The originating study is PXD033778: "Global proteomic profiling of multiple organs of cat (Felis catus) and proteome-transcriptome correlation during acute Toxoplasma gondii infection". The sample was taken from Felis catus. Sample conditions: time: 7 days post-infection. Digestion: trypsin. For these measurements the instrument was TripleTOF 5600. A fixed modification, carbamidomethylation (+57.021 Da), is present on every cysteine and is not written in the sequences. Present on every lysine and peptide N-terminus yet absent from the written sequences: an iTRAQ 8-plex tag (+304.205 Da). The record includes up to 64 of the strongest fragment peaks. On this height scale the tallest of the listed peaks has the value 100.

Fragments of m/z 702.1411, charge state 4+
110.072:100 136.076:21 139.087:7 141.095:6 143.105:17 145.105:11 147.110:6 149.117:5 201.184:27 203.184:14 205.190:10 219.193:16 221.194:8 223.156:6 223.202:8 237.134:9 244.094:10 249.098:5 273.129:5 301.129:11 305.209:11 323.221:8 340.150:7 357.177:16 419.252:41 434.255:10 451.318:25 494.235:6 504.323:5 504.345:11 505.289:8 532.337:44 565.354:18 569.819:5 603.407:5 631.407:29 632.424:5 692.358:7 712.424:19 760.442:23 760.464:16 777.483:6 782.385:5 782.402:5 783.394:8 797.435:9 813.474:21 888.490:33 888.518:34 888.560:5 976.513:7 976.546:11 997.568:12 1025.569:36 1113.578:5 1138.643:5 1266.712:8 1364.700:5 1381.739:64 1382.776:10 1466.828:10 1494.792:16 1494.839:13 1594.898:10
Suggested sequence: NLVEQHIQDIVVHYTFNK, probability 0.99
Formula: C114[13C]14H201N33[15N]2O35
Monoisotopic mass: 2804.5435 Da
Matched intensity: 66%
Bonds covered: 17 of 17
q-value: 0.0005
Protein: Dolichyl-diphosphooligosaccharide--protein glycosyltransferase subunit 1 (RPN1, A0ABI7X044)
Observed mass: 2804.535 Da
Residues whose order the peaks leave open: none
Fragment annotation:
110.072 100 immonium H
136.076 21 immonium Y
139.087 7 unknown
141.095 6 unknown
143.105 17 unknown
145.105 11 unknown
147.110 6 unknown
149.117 5 unknown
201.184 27 unknown
203.184 14 unknown
205.190 10 unknown
219.193 16 unknown
221.194 8 unknown
223.156 6 unknown
223.202 8 unknown
237.134 9 int. VH
244.094 10 int. QD
249.098 5 unknown
273.129 5 unknown
301.129 11 int. HY
305.209 11 whole tag
323.221 8 unknown
340.150 7 unknown
357.177 16 int. VEQ
419.252 41 b1
434.255 10 unknown
451.318 25 y1
494.235 6 int. VEQH
504.323 5 unknown
504.345 11 a2
505.289 8 unknown
532.337 44 b2
565.354 18 y2
569.819 5 b7 2+
603.407 5 a3
631.407 29 b3
632.424 5 unknown
692.358 7 unknown
712.424 19 y3
760.442 23 b4
760.464 16 unknown
777.483 6 unknown
782.385 5 unknown
782.402 5 unknown
783.394 8 unknown
797.435 9 b11 2+
813.474 21 y4
888.490 33 unknown
888.518 34 b5
888.560 5 unknown
976.513 7 unknown
976.546 11 y5
997.568 12 a6
1025.569 36 b6
1113.578 5 y6
1138.643 5 b7
1266.712 8 b8
1364.700 5 b9-NH3
1381.739 64 b9
1382.776 10 unknown
1466.828 10 a10
1494.792 16 unknown
1494.839 13 b10
1594.898 10 unknown